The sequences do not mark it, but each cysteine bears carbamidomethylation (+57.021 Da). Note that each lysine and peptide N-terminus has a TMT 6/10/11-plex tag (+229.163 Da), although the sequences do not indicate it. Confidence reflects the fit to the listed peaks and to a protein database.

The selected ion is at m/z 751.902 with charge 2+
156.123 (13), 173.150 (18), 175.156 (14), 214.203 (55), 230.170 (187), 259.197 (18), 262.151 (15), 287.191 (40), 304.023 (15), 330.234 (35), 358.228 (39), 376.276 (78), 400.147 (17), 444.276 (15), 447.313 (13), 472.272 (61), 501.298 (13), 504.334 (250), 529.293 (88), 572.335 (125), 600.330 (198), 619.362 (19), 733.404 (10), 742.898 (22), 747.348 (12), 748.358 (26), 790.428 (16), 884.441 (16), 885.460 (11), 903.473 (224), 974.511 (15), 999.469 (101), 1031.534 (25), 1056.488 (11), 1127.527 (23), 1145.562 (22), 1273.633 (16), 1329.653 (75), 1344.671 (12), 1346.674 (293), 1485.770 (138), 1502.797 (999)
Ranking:
* GANGAP[Oxidation]GNDGAK - 90%
Formula: C56[13C]8H105N17[15N]2O22
Organism: Homo sapiens
Measured neutral mass: 1501.789 Da
Annotated peaks: 230.170 -> whole tag, 259.197 -> a1, 287.191 -> b1, 330.234 -> a2, 358.228 -> b2, 376.276 -> y1, 400.147 -> int P[Oxidation]GND, 444.276 -> a3, 447.313 -> y2, 472.272 -> b3, 501.298 -> a4, 504.334 -> y3, 529.293 -> b4, 572.335 -> a5, 600.330 -> b5, 619.362 -> y4, 733.404 -> y5, 742.898 -> prec-H2O++, 790.428 -> y6, 884.441 -> b8, 885.460 -> y7-H2O, 903.473 -> y7, 974.511 -> y8, 999.469 -> b9, 1031.534 -> y9, 1056.488 -> b10, 1127.527 -> b11, 1502.797 -> prec

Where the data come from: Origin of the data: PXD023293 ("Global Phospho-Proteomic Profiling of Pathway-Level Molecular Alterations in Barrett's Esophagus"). Species sampled: Homo sapiens. The sample: material: esophageal biopsy; multiplexed: Barrett's esophagus, paired adjacent normal and non-Barrett's control biopsies. Proteolysis was carried out with trypsin. Run on Q Exactive HF-X. Peaks come from MaxQuant's processed lists, in which most multiply charged fragments are given as 1+.